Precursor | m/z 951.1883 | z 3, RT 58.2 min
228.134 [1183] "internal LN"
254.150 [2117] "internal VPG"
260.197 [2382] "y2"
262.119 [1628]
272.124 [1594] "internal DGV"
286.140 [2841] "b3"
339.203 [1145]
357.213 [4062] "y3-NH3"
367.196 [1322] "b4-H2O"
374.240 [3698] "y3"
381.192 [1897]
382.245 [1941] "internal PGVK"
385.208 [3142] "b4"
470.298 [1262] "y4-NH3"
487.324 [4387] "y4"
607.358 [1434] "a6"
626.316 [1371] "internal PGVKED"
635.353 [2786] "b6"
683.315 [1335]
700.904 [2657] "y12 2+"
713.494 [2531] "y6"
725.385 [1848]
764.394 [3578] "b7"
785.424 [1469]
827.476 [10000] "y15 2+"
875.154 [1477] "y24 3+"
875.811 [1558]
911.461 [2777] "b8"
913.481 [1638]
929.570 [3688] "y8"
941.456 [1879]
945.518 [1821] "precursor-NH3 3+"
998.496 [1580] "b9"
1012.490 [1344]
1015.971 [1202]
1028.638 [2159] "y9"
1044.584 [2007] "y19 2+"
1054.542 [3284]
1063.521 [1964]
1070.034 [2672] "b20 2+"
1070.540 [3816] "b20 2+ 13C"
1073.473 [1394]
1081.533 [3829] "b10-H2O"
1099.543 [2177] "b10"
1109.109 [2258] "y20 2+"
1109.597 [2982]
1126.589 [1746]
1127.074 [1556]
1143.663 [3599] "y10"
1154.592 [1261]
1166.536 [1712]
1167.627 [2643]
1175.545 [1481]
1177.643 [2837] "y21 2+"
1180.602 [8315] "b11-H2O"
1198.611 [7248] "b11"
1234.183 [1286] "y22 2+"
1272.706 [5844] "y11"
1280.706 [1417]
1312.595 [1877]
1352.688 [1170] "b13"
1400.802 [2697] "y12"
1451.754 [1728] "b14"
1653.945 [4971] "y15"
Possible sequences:
1) IDGVLHEFSTVPGVKEDVTDLILNLK (firm, 99%)
Modifications: none; Elemental formula: C129H211N31O41; Theoretical neutral mass: 2850.5379 Da; Backbone bonds with an ion: 20 of 25; Organism: Frankia alni; Precursor neutral mass: 2850.543 Da

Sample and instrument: The sample was obtained from Frankia alni ACN14a. The sample: strain: ACN14a. Digested with trypsin. The mass spectrometer used for acquisition was Q Exactive.